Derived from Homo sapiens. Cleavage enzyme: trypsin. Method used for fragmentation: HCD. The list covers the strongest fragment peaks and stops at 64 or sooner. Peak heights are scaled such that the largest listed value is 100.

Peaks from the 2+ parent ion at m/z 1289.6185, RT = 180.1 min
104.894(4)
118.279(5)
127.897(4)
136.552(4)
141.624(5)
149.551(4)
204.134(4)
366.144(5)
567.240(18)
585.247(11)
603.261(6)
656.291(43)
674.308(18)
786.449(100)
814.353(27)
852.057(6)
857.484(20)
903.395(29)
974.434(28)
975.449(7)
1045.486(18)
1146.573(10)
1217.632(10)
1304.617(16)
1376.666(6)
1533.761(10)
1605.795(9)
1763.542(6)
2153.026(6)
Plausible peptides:
1. (+42.01)-ADTATTASAAAASAASASSDAPPFQLGK (90%)
Calculated monoisotopic mass: 2577.2195 Da
Intensity explained: 76%
Cleavages seen: 10 of 27
Protein's organism: Homo sapiens
Observed mass: 2577.222 Da
Stretches of unproven order: A1-T6, S8-A10, S13-S16, S18-D20, P22-L26, G27-K28
Marked peaks:
- 204.134: y_2
- 585.247: b_6-H2O
- 603.261: b_6
- 656.291: b_7-H2O
- 674.308: b_7
- 786.449: y_7
- 814.353: b_9-H2O
- 857.484: y_8
- 903.395: b_10
- 974.434: b_11
- 1045.486: b_12
- 1146.573: y_11
- 1217.632: y_12
- 1533.761: y_16